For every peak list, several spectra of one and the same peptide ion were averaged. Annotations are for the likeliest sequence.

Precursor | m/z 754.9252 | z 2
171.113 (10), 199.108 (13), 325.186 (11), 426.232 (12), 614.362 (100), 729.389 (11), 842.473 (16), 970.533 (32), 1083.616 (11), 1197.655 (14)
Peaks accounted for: 614.362 y5+; 970.533 y8+; 842.473 y7+; 1197.655 y10+; 199.108 b2+; 426.232 b4+; 729.389 y6+; 325.186 internal PLN; 1083.616 y9+; 171.113 a2+
Ranking:
1. TPLNLQIDPTIQR	0.99
PTMs: none | Formula: C66H113N19O21 | Calculated mass: 1507.8358 Da | Bonds covered: 7 of 12 | Order not shown by the fragments: T1-P2, P9-R13

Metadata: Sample from Homo sapiens. The method of fragmentation was HCD.